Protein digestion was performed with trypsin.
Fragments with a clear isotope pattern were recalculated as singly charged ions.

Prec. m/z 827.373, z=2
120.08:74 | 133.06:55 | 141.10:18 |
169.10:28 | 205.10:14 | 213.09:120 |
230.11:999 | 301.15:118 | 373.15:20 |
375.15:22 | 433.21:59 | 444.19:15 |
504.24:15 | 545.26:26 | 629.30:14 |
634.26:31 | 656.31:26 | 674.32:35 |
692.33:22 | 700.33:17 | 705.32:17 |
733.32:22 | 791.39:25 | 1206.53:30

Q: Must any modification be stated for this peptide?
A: Nope.

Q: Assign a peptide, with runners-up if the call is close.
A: FGLDSTAVGDEGGFAPN
ID confidence: 0.99
Runners-up: none close

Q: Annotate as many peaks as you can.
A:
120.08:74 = immonium F | 133.06:55 = y1 | 141.10:18 = internal-AP-CO |
169.10:28 = internal-AP | 205.10:14 = b2 | 213.09:120 = y2-NH3 |
230.11:999 = y2 | 301.15:118 = y3 | 373.15:20 = unassigned |
375.15:22 = internal-DSTA | 433.21:59 = b4 | 444.19:15 = unassigned |
504.24:15 = unassigned | 545.26:26 = unassigned | 629.30:14 = unassigned |
634.26:31 = unassigned | 656.31:26 = unassigned | 674.32:35 = b7-H2O |
692.33:22 = b7 | 700.33:17 = unassigned | 705.32:17 = unassigned |
733.32:22 = unassigned | 791.39:25 = b8 | 1206.53:30 = b13

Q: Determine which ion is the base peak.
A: Ion y2 is the peak at m/z 230.11: the last 2 residues (PN), charge 1+.

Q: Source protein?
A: Enolase (LOC118269470, A0A9R0D522, Spodoptera frugiperda), residues 213 to 229 (shared; other genes: 4).

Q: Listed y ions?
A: y1, y2 and y3.

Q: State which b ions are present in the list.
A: b2, b4, b7, b8 and b13.